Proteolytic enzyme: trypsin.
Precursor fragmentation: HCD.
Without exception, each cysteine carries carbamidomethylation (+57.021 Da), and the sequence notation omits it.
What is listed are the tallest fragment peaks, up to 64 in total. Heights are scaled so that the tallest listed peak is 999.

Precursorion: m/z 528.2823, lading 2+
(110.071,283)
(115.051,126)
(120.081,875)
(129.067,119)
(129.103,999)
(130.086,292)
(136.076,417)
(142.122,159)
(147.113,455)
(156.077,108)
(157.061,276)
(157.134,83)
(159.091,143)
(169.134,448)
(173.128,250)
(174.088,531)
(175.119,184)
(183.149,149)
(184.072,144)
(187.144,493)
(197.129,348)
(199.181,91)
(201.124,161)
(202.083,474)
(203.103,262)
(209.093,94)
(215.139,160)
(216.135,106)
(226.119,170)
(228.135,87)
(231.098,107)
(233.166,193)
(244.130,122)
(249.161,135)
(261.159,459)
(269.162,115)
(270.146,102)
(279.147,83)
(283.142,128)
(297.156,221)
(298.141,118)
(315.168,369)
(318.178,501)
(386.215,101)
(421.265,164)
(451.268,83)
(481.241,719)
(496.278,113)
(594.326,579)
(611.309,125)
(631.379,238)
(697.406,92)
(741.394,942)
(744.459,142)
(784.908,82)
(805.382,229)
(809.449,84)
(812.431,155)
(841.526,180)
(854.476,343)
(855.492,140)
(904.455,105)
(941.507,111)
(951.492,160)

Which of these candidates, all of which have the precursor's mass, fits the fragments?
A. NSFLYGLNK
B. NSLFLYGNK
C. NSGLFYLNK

NSLFLYGNK, listed as B.

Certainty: almost certain, 99%
Assignments:
ion	m/z
y1-H2O+	129.103
y6+	741.394
Imm-F	120.081
y4+	481.241
y5+	594.326
a2+	174.088
y3+	318.178
b2+	202.083
y2+	261.159
y1+	147.113
Imm-Y	136.076
b3+	315.168
y7+	854.476
y1-NH3+	130.086
internal-SL-CO	173.128
b3-H2O+	297.156
internal-SL	201.124
b2-H2O+	184.072
y2-NH3+	244.130
b3-NH3+	298.141
y8+	941.507